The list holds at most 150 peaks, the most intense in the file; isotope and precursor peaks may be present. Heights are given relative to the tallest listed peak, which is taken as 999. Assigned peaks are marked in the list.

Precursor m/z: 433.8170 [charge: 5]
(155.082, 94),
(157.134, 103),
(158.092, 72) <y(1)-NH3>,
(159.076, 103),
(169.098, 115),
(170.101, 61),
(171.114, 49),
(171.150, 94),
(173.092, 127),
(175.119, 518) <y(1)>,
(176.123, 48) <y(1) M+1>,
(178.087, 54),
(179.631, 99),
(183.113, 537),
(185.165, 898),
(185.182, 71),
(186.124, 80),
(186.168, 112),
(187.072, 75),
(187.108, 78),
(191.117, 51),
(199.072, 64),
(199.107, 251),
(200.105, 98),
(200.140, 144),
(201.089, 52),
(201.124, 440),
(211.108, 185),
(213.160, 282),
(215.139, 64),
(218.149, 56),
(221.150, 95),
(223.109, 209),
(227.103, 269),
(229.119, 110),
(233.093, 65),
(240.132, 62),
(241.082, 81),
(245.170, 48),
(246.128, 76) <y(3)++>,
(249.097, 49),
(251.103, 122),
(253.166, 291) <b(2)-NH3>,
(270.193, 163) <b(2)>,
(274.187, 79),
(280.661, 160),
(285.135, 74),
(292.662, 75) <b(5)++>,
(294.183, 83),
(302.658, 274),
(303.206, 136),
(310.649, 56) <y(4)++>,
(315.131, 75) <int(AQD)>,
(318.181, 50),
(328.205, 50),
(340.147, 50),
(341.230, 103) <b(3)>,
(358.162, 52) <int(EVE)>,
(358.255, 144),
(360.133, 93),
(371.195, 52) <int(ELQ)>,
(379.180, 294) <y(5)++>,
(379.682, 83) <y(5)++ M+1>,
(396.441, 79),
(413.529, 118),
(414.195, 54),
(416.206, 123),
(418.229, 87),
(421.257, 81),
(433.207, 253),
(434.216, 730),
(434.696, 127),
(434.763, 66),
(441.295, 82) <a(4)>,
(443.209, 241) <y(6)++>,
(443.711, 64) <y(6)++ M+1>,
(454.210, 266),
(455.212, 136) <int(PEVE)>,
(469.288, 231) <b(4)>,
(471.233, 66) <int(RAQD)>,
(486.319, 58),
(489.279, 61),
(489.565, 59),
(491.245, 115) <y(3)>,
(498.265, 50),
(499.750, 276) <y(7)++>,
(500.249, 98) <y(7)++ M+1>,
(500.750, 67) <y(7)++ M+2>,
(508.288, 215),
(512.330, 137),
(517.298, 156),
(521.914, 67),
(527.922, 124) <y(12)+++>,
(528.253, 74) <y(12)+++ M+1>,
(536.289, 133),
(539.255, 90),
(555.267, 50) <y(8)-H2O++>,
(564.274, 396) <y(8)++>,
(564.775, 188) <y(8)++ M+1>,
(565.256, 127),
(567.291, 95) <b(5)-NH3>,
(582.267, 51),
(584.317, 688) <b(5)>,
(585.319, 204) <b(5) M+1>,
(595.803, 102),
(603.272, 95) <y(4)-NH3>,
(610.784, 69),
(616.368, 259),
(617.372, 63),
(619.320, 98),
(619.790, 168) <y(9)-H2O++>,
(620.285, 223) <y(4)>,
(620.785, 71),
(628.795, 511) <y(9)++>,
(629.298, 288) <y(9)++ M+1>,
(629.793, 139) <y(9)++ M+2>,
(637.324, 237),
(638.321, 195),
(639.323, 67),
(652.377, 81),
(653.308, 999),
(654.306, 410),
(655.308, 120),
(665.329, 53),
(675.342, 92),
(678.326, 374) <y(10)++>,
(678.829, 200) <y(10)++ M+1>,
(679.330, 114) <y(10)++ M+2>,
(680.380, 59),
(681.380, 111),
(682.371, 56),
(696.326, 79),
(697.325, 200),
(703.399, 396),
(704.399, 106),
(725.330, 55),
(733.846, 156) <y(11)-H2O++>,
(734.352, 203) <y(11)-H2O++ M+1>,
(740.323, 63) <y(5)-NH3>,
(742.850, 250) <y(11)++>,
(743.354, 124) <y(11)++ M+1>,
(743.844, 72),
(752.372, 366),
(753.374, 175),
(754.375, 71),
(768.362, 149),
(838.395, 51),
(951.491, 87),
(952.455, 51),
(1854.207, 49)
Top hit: LRAQDPEVEELQHEC(cam)RR
Confidence in the match: 99%
Not ruled out: n/a
Formula: C88H145N31O31S | Protein match: Regulator of microtubule dynamics protein 1 (EmuJ_000907600, A0A068Y9G2) | Precursor neutral mass: 2164.049 Da

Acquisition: The sample material stems from Echinococcus multilocularis. Conditions of this sample: material: metacestode vesicle tissue; method: nanoLC C18, Q Exactive, data-dependent label-free. The proteins underwent trypsin digestion. Fragmentation | HCD.